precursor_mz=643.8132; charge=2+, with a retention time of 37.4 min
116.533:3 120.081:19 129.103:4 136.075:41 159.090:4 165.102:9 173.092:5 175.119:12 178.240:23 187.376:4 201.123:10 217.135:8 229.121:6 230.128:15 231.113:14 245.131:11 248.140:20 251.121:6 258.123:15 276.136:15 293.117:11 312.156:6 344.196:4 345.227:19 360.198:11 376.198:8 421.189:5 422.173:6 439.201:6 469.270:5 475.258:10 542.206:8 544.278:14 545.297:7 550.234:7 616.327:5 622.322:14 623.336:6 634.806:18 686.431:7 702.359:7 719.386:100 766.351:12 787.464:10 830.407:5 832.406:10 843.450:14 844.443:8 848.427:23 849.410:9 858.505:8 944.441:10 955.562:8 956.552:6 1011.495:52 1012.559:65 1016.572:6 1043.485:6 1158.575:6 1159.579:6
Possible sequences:
* QFYEPFVNSR, 99%
Calculated mass: 1285.6091 Da
Error: +2.1 ppm
Bond coverage: 8 of 9
Stretches of unproven order: N8-S9
Peaks accounted for:
116.533 3 n/a
120.081 19 F immonium
129.103 4 n/a
136.075 41 Y immonium
159.090 4 n/a
165.102 9 n/a
173.092 5 n/a
175.119 12 y1
178.240 23 n/a
187.376 4 n/a
201.123 10 n/a
217.135 8 int(PF-28)
229.121 6 n/a
230.128 15 n/a
231.113 14 n/a
245.131 11 int(PF)
248.140 20 a2
251.121 6 n/a
258.123 15 b2-18
276.136 15 b2
293.117 11 int(YE)
312.156 6 n/a
344.196 4 n/a
345.227 19 n/a
360.198 11 y6(2+)
376.198 8 y3
421.189 5 b3-18
422.173 6 b3-17
439.201 6 b3
469.270 5 n/a
475.258 10 y4
542.206 8 n/a
544.278 14 n/a
545.297 7 n/a
550.234 7 b4-18
616.327 5 n/a
622.322 14 y5
623.336 6 n/a
634.806 18 prec-18(2+)
686.431 7 n/a
702.359 7 y6-17
719.386 100 y6
766.351 12 n/a
787.464 10 n/a
830.407 5 y7-18
832.406 10 n/a
843.450 14 n/a
844.443 8 n/a
848.427 23 y7
849.410 9 n/a
858.505 8 n/a
944.441 10 n/a
955.562 8 n/a
956.552 6 n/a
1011.495 52 y8
1012.559 65 n/a
1016.572 6 n/a
1043.485 6 n/a
1158.575 6 y9
1159.579 6 y9 iso1

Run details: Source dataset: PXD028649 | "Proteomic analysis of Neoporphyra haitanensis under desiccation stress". The sample under study is from Pyropia haitanensis. The sample: material: thalli; treatment: desiccation to 5% relative water content. Digestion of the proteins employed trypsin. Setup: Orbitrap Fusion Lumos, HCD.